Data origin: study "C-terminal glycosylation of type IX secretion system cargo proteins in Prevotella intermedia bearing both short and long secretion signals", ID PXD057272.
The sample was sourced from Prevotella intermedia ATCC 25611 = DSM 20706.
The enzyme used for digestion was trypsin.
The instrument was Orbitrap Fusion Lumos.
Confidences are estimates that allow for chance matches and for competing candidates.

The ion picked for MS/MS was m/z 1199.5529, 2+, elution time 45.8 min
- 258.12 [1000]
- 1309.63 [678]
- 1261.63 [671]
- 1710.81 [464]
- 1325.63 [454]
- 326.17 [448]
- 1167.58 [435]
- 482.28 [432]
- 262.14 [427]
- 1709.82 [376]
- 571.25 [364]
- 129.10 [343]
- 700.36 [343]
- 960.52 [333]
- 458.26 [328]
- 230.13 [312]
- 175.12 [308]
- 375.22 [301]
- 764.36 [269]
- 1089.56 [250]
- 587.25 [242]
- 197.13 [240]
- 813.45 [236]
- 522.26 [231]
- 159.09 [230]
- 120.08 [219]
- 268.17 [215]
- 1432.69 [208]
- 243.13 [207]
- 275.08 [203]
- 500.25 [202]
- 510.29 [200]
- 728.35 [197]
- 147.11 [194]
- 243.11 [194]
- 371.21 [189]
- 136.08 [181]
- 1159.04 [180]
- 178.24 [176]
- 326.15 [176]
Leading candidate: WALENC[Carbamidomethyl]KDDLEFLNQM[Oxidation]IDK, strong
Calculated monoisotopic mass: 2397.0981 Da
Precursor error: -2.8 ppm
Share of listed intensity explained: 44%
Backbone bonds with an ion: 8 of 18
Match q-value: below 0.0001
Protein: Asparagine--tRNA ligase (asnS, A0A2M8TUD0)
Position in protein: 353-371
Species: Prevotella intermedia
Neutral mass: 2397.091 Da
Residues whose order the peaks leave open: W1-A2, N5-L13, N14-Q15
Fragment assignments: 147.11 y1, 262.14 y2, 375.22 y3, 522.26 y4, 764.36 y6, 258.12 b2, 371.21 b3, 500.25 b4, 129.10 y1-H2O, 458.26 y4-CH4SO, 700.36 y6-CH4SO, 813.45 y7-CH4SO, 960.52 y8-CH4SO, 1089.56 y9-CH4SO, 1432.69 y12-CH4SO, 230.13 a2, 120.08 immonium F, 159.09 immonium W